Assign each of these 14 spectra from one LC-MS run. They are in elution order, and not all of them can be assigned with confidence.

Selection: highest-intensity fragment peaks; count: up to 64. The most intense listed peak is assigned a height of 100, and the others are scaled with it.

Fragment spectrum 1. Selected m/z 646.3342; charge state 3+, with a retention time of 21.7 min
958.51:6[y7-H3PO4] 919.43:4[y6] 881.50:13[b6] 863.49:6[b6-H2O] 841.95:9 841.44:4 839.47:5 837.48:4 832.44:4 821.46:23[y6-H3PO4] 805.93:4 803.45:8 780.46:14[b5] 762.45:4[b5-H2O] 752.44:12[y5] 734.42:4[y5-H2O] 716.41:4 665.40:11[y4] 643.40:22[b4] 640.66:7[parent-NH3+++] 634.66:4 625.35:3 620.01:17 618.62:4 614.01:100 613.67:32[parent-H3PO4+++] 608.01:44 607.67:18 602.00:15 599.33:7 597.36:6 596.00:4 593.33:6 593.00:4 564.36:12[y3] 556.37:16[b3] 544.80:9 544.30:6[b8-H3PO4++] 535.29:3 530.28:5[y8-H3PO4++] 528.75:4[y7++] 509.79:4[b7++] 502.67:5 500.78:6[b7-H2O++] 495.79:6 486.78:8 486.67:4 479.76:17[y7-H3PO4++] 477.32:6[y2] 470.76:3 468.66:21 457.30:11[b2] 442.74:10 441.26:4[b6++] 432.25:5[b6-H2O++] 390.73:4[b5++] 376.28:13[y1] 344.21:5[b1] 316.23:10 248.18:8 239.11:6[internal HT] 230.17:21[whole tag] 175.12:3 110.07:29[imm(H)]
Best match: [TMT6plex]-NLVSHTHS[Phospho]STSTK[TMT6plex] (almost certain, 98%)
Calculated monoisotopic mass: 1935.9821 Da; Species: Mus musculus; Residues the ladder does not order: none

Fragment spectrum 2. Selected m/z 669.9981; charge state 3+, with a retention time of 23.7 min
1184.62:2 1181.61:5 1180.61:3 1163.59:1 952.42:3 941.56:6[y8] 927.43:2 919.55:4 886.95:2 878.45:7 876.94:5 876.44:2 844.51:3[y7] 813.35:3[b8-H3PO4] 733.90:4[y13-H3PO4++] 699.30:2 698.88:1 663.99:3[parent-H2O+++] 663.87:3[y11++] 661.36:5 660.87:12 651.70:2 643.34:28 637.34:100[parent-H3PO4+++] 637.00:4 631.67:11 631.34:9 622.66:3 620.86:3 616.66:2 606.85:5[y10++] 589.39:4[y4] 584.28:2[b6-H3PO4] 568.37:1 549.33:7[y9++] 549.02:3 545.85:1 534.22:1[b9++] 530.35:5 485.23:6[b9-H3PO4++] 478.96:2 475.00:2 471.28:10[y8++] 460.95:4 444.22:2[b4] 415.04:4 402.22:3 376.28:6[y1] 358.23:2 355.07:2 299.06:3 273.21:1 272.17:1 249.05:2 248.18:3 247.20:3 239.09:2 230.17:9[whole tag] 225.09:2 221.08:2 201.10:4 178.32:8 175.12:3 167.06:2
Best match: [Acetyl]-SGTRAS[Phospho]NDRPPGTGGVK[TMT6plex] (almost certain, 98%)
Calculated monoisotopic mass: 2006.9738 Da; Species: Mus musculus; Residues the ladder does not order: S1-R4, A5-S6, P11-T13, G14-V16

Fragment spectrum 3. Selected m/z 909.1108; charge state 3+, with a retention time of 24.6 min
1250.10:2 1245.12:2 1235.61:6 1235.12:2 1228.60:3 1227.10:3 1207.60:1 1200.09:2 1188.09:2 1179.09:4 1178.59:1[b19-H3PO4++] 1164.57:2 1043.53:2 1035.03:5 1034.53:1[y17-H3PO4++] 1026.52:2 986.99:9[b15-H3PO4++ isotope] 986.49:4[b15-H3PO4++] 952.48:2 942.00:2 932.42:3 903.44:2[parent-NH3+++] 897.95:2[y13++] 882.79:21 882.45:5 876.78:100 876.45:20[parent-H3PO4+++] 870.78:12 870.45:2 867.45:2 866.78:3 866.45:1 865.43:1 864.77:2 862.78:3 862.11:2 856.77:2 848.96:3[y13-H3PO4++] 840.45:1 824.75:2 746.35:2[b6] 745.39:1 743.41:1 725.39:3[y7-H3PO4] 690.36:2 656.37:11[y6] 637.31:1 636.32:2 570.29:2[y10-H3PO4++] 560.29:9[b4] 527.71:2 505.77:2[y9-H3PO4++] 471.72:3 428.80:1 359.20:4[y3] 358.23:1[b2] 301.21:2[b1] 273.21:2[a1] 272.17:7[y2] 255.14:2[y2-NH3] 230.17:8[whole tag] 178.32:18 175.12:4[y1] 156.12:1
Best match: [TMT6plex]-AGSDGEANK[TMT6plex]AEERES[Phospho]PTVSPR (almost certain, 99%)
Calculated monoisotopic mass: 2724.3122 Da; Species: Mus musculus; Residues the ladder does not order: S3-D4, G5-E6, A7-N8, K9-S15, P16-V18

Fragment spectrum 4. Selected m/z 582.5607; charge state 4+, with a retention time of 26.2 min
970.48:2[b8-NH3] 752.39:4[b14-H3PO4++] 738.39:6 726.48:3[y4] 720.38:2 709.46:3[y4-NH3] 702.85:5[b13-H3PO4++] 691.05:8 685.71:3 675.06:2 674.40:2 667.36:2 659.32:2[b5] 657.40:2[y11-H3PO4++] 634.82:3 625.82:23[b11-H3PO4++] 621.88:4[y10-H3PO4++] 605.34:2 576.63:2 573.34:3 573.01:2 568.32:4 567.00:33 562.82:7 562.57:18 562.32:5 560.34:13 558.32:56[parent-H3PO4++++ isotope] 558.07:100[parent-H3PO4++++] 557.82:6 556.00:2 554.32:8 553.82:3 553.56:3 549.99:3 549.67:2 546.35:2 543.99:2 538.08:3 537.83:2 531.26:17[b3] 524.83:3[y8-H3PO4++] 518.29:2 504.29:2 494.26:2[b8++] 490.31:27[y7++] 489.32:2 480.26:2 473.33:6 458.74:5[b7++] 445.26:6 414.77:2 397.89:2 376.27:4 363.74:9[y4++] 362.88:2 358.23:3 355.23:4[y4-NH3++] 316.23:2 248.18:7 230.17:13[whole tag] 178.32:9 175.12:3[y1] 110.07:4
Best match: [TMT6plex]-GEDAGTRAPPS[Phospho]PGVPPK[TMT6plex]R (almost certain, 99%)
Calculated monoisotopic mass: 2326.2200 Da; Species: Mus musculus; Residues the ladder does not order: G1-D3, A4-G5, T6-R7, P9-S11, P12-V14, P15-K17

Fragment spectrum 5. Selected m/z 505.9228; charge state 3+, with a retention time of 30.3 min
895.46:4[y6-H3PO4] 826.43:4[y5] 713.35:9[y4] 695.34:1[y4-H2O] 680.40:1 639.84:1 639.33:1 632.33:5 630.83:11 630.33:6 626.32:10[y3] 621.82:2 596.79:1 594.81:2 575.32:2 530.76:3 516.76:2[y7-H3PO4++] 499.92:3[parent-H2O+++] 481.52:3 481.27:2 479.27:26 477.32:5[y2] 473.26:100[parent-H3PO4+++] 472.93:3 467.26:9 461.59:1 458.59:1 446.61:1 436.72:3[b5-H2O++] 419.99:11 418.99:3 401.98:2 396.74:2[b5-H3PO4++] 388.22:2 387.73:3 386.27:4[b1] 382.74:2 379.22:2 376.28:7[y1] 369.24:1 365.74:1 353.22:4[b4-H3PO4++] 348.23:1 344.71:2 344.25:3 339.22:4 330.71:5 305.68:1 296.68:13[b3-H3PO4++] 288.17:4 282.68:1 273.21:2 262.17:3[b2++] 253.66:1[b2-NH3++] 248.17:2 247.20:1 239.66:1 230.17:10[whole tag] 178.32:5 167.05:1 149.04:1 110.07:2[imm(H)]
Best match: [TMT6plex]-RHS[Phospho]LSC[Methylthio]TK[TMT6plex] (almost certain, 99%)
Calculated monoisotopic mass: 1514.7505 Da; Species: Mus musculus; Residues the ladder does not order: none

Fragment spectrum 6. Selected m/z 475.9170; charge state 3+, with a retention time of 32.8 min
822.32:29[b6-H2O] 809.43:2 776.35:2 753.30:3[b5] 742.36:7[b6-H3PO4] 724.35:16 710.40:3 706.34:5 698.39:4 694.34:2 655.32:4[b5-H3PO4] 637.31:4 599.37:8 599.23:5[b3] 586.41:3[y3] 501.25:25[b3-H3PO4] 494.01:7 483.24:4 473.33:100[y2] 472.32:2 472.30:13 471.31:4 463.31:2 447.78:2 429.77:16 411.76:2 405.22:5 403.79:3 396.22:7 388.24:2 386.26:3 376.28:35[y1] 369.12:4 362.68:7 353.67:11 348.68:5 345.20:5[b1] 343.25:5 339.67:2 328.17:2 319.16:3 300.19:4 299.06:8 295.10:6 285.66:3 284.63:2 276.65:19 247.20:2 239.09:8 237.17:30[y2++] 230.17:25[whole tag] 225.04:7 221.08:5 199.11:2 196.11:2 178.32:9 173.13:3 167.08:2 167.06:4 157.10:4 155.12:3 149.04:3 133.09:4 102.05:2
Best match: [TMT6plex]-DSS[Phospho]PGSLPK[TMT6plex] (more likely than not, 70%); or [TMT6plex]-DS[Phospho]SPGSLPK[TMT6plex] (less likely, 25%)
The site of the modification is ambiguous.
Species: Mus musculus

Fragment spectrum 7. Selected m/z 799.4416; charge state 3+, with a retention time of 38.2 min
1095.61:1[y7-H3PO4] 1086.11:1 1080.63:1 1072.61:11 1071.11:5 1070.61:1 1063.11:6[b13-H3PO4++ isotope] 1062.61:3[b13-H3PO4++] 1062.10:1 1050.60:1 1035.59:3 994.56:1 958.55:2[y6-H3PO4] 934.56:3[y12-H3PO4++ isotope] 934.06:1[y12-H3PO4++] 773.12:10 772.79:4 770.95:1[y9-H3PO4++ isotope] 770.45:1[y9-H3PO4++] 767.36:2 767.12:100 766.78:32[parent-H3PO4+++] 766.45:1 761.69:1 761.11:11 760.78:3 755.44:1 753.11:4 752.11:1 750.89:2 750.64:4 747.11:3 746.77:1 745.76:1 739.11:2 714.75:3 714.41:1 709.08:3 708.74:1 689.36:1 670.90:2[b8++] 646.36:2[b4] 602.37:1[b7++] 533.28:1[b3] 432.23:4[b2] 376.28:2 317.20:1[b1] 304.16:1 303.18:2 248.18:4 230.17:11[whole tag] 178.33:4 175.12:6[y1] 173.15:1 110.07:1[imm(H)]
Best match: [TMT6plex]-SDTLISK[TMT6plex]HS[Phospho]ELK[TMT6plex]DR (almost certain, 99%)
Calculated monoisotopic mass: 2395.3081 Da; Species: Mus musculus; Residues the ladder does not order: I5-K7, S9-D13

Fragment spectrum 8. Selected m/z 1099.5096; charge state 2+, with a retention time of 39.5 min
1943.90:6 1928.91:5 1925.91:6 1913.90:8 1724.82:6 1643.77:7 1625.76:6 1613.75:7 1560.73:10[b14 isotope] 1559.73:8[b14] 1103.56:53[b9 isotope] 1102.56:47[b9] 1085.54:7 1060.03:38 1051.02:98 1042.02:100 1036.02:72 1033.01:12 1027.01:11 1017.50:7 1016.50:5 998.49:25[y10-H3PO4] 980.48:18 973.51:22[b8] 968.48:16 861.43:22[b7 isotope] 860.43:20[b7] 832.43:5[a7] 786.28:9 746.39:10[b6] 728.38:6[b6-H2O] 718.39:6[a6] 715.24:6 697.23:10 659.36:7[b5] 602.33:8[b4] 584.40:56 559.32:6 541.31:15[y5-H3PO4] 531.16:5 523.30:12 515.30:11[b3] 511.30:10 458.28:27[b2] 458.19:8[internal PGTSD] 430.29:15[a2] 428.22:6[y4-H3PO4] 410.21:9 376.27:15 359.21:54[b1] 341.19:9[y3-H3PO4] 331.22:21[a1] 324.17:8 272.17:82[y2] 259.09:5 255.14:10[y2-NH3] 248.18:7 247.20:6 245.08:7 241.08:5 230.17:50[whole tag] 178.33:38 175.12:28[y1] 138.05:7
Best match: [TMT6plex]-EVGSGSNLEPGTSDLSS[Phospho]PR (almost certain, 98%)
Calculated monoisotopic mass: 2197.0103 Da; Species: Mus musculus; Residues the ladder does not order: P10-D14, L15-S17

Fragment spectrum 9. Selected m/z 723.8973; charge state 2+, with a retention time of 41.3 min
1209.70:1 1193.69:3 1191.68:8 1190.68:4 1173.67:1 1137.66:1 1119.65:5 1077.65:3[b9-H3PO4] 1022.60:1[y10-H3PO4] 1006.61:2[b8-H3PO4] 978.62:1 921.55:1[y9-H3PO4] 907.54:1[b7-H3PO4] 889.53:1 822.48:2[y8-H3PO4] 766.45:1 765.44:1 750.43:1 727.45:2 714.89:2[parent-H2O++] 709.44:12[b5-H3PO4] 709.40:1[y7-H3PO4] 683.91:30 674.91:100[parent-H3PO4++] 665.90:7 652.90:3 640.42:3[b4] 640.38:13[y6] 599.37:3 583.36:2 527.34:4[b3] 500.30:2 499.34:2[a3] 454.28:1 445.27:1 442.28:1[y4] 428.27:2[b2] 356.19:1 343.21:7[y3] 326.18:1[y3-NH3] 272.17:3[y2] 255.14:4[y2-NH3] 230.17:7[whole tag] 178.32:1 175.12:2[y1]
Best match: [TMT6plex]-PTVIS[Phospho]PTVAPR (almost certain, 98%)
Calculated monoisotopic mass: 1445.7846 Da; Species: Mus musculus; Residues the ladder does not order: P1-T2, P6-T7

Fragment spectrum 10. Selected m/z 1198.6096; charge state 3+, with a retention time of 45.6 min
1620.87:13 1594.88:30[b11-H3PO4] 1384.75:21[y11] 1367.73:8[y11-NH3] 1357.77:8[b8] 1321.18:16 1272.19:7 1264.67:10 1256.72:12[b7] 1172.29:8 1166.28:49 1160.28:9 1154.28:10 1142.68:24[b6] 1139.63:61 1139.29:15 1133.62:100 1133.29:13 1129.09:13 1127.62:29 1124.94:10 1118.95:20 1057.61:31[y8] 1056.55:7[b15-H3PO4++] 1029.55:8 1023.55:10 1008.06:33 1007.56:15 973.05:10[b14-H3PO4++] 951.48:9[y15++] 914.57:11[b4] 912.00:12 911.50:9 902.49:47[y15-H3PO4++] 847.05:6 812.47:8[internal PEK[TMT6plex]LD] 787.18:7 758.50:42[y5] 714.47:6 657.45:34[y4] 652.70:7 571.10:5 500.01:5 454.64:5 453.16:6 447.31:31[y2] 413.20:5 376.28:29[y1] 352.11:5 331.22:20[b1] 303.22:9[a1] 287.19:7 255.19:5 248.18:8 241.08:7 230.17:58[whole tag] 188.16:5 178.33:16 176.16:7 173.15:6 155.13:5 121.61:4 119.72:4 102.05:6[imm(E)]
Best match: [TMT6plex]-TPEK[TMT6plex]LDNTPAS[Phospho]PPRS[Phospho]PTEPSDTPIAK[TMT6plex] (almost certain, 98%)
Calculated monoisotopic mass: 3592.8036 Da; Species: Mus musculus; Residues the ladder does not order: P2-K4, L5-D6, P9-S11, P12-S15, P16-E18, P19-D21, P23-I24

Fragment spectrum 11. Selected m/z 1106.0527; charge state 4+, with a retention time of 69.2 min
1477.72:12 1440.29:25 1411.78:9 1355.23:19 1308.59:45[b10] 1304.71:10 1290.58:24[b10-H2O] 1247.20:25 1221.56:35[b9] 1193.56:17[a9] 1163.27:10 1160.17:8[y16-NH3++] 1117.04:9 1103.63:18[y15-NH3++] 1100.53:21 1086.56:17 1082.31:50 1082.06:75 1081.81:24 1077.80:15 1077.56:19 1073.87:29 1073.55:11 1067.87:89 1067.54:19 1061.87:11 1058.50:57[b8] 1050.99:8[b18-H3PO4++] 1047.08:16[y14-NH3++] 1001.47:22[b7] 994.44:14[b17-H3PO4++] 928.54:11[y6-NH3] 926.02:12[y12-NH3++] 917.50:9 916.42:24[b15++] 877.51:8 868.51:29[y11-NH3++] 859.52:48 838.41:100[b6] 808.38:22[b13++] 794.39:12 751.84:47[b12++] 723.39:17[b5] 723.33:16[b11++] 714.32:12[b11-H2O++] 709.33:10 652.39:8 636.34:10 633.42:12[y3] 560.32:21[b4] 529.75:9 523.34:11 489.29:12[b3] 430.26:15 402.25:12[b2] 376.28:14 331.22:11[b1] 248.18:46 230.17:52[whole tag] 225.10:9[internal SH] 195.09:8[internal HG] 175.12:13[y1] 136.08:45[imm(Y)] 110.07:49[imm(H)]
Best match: [TMT6plex]-TASAYDYGYSHGLTDSS[Phospho]LLLEDYSSK[TMT6plex]LSPQTK[TMT6plex]R (about even, 40%); or [TMT6plex]-TASAYDYGYSHGLTDS[Phospho]SLLLEDYSSK[TMT6plex]LSPQTK[TMT6plex]R (less likely, 25%); or [TMT6plex]-TASAYDYGYSHGLTDSSLLLEDY[Phospho]SSK[TMT6plex]LSPQTK[TMT6plex]R (less likely, 10%); or something else (less likely, 25%)
The site of the modification is ambiguous.

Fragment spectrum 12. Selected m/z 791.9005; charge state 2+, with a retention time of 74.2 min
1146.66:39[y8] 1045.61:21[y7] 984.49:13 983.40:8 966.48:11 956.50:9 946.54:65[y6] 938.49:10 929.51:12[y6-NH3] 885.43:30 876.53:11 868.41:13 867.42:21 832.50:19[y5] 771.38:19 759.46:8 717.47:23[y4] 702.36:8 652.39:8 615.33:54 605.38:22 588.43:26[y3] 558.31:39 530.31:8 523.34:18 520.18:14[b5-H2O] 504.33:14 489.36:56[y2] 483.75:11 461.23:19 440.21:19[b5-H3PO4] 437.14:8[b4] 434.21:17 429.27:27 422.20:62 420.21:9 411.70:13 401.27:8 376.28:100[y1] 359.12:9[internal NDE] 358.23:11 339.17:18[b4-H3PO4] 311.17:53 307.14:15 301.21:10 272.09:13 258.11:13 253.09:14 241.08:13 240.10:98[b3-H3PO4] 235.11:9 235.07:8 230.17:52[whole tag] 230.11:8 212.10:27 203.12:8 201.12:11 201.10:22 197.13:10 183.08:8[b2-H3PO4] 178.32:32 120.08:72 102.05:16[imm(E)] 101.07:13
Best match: [Acetyl]-AS[Phospho]GVTVNDEVIK[TMT6plex] (almost certain, 99%)
Calculated monoisotopic mass: 1581.7854 Da; Species: Mus musculus; Residues the ladder does not order: A1-V4

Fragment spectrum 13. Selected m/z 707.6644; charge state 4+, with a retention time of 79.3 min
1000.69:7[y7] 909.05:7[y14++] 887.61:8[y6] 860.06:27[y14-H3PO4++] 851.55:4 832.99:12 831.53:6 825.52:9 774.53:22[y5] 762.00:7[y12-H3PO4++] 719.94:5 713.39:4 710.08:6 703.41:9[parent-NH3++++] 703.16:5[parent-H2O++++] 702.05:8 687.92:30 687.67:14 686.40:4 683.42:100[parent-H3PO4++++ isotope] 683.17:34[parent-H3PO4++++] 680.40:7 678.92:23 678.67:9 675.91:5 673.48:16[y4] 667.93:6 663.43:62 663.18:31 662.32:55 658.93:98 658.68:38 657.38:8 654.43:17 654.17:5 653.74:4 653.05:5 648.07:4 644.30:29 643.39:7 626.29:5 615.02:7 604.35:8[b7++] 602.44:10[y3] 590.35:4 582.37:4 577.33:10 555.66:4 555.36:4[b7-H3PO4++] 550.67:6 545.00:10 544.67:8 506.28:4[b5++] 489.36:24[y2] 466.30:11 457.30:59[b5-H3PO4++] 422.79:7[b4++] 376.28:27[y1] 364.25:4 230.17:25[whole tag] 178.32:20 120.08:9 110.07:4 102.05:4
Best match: [TMT6plex]-SGLK[TMT6plex]S[Phospho]PVPSRLS[Phospho]LLTAILK[TMT6plex] (about even, 55%); or [TMT6plex]-SGLK[TMT6plex]S[Phospho]PVPS[Phospho]RLSLLTAILK[TMT6plex] (about even, 40%)
The site of the modification is ambiguous.
Species: Mus musculus

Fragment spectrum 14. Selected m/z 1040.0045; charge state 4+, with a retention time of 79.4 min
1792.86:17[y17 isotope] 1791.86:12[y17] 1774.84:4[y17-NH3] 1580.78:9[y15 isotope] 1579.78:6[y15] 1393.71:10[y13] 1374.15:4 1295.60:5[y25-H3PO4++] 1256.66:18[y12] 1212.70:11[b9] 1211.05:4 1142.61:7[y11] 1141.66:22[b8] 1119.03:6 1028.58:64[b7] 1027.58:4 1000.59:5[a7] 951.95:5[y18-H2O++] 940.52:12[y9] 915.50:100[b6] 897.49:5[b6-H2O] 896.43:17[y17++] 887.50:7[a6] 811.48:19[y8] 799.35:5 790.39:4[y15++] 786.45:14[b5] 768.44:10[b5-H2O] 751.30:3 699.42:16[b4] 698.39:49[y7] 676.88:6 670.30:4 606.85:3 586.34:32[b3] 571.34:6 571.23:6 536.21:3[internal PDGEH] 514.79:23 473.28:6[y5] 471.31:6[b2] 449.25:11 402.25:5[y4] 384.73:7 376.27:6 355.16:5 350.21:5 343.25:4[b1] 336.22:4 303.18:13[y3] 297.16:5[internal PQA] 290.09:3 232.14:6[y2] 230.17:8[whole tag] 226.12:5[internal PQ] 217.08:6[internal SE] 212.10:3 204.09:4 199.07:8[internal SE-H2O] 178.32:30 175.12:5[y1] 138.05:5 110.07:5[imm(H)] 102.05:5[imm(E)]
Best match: [TMT6plex]-LQDISELLATGVGLS[Phospho]DSEVEPDGEHNTTELPQAVAGR (about even, 40%); or [TMT6plex]-LQDISELLATGVGLSDS[Phospho]EVEPDGEHNTTELPQAVAGR (less likely, 35%); or [TMT6plex]-LQDISELLAT[Phospho]GVGLSDSEVEPDGEHNTTELPQAVAGR (less likely, 25%)
The site of the modification is ambiguous.
Species: Mus musculus

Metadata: Sample from Mus musculus. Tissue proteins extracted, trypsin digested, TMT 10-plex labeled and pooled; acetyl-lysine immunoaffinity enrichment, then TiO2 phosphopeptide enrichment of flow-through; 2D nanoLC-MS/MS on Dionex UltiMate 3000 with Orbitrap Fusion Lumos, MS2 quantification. Conditions of this sample: strain: C57BL/6J; material: quadriceps muscle; extract: TiO2 phosphopeptide enrichment (acetyl-lysine flow-through); sex: female; mixed groups: young, aged, aged + Corylin, pooled reference. Protease used: trypsin. For these measurements the instrument was Orbitrap Fusion Lumos.